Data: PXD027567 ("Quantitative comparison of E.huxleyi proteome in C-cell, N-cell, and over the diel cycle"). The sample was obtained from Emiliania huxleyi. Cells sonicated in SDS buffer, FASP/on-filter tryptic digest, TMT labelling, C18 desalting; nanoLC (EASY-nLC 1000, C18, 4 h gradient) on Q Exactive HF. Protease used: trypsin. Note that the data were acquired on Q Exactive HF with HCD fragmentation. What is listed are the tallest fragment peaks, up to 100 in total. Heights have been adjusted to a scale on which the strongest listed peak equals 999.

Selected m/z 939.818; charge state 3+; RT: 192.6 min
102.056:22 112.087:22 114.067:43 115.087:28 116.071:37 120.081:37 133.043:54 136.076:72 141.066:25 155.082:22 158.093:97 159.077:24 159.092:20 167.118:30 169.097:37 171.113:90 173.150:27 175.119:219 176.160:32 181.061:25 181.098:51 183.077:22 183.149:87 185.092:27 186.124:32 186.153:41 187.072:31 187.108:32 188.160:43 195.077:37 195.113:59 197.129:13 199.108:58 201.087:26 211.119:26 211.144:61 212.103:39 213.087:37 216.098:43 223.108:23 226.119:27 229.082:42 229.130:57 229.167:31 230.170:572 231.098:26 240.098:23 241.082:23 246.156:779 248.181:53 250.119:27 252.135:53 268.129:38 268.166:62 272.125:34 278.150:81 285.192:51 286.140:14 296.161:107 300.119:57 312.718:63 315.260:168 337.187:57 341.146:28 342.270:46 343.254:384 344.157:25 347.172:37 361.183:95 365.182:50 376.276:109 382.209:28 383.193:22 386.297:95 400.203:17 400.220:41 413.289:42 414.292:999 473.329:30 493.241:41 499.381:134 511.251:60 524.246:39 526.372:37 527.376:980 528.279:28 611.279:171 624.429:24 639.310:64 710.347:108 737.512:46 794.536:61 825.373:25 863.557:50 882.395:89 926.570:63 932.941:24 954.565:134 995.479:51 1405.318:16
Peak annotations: 102.056: imm(E); 112.087: imm(R-NH3); 133.043: imm(C(cam)); 136.076: imm(Y); 158.093: y1-NH3; 159.077: internal DA-CO; 167.118: internal PP-CO; 169.097: internal VS-H2O; 171.113: internal LG; 175.119: y1; 181.098: y3++; 183.149: internal IP-CO; 187.072: internal DA; 187.108: internal VS; 195.113: internal PP; 199.108: internal PT; 211.144: internal IP; 213.087: internal TE-H2O; 216.098: internal SQ; 229.130: y2-NH3; 230.170: intact tag; 231.098: internal TE; 246.156: y2; 268.129: internal PTS-H2O; 268.166: internal PLG; 272.125: internal GDV; 278.150: internal PPT-H2O; 286.140: internal PTS; 296.161: internal PPT; 315.260: a1; 343.254: b1; 344.157: y3-NH3; 361.183: y3; 383.193: internal PPTS; 386.297: a2; 414.292: b2; 499.381: a3; 511.251: internal PPTSQ; 524.246: y4; 527.376: b3; 611.279: y5; 624.429: b4; 639.310: internal PPTSQQ; 710.347: y6; 737.512: b5; 794.536: b6; 825.373: y7; 882.395: y8; 926.570: a7; 954.565: b7; 995.479: y9
Ranking:
1. [+229.1629]-IAIPLGC[+57.0215]PPTSQQTELGDVSYDAR: 99%
Elemental formula: C119[13C]4H198N31[15N]O41S
Calculated mass: 2816.4217 Da
Backbone bonds with an ion: 16 of 23
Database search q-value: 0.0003
Neutral mass: 2816.432 Da